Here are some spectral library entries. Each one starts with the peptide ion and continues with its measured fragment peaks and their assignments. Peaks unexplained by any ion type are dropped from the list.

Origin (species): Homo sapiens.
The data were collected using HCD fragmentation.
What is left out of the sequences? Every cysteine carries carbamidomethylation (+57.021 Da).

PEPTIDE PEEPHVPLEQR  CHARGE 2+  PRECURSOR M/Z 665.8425
• 110.072|1 imm. H
• 175.119|4 y1
• 199.108|10 a2
• 207.125|2 int(PH-CO)
• 209.139|2 int(HV-CO)
• 227.103|24 b2
• 235.119|23 int(PH)
• 237.135|4 int(HV)
• 303.178|16 y2
• 328.152|2 a3
• 334.188|11 int(PHV)
• 356.146|28 b3
• 439.746|8 y7(2+)
• 488.273|26 y8(2+)
• 543.794|13 y9-H2O(2+)
• 552.797|4 y9(2+)
• 562.267|4 a5
• 590.258|11 b5
• 608.310|2 y10-H2O(2+)
• 617.314|4 y10(2+)
• 625.331|2 y5-NH3
• 642.358|100 y5
• 661.333|11 a6
• 689.328|23 b6
• 741.427|20 y6
• 975.538|47 y8
• 1028.506|4 b9
• 1104.585|6 y9
• 1233.626|1 y10
Reliability: 99%

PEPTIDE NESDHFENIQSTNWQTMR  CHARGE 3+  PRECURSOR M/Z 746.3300
• 110.072|4 imm. H
• 120.081|4 imm. F
• 159.092|5 imm. W
• 175.120|17 y1
• 200.140|6 int(NI-CO)
• 216.099|22 a2
• 226.083|5 b2-H2O
• 228.136|3 int(NI)
• 242.151|4 int(IQ)
• 244.094|13 b2
• 306.160|9 y2
• 407.208|31 y3
• 478.676|4 b8-NH3(2+)
• 487.188|22 b8(2+)
• 518.247|3 y4-NH3
• 530.237|18 int(TNWQ)
• 535.273|33 y4
• 543.735|16 b9(2+)
• 567.264|11 y9-H2O(2+)
• 583.214|10 b5
• 702.283|5 a6
• 704.312|4 y5-NH3
• 721.346|52 y5
• 730.286|23 b6
• 740.660|5 p-NH3(3+)
• 835.391|46 y6
• 859.322|19 b7
• 936.435|31 y7
• 956.337|13 b8-NH3
• 973.368|82 b8
• 1005.461|4 y8-H2O
• 1006.450|10 y8-NH3
• 1023.473|100 y8
• 1058.462|9 a9
• 1069.421|5 b9-NH3
• 1086.456|36 b9
• 1133.525|4 y9-H2O
• 1134.503|15 y9-NH3
• 1151.529|34 y9
• 1214.522|14 b10
Reliability: 99%

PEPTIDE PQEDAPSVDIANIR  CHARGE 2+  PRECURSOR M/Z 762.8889
• 169.097|2 int(AP)
• 175.119|18 y1
• 198.124|18 a2
• 201.123|5 int(DI-CO)
• 226.119|63 b2
• 229.119|2 int(DI)
• 288.200|3 y2
• 327.167|4 a3
• 338.134|3 b3-NH3
• 355.162|21 b3
• 373.134|5 int(QED)
• 444.170|2 int(QEDA)
• 453.161|5 b4-NH3
• 470.188|23 b4
• 473.282|5 y4
• 513.230|11 a5
• 524.199|4 b5-NH3
• 541.226|12 b5
• 586.369|25 y5
• 701.394|15 y6
• 800.460|4 y7
• 887.496|8 y8
• 984.550|100 y9
• 1055.586|32 y10
• 1170.614|18 y11
• 1299.653|33 y12
Reliability: 99%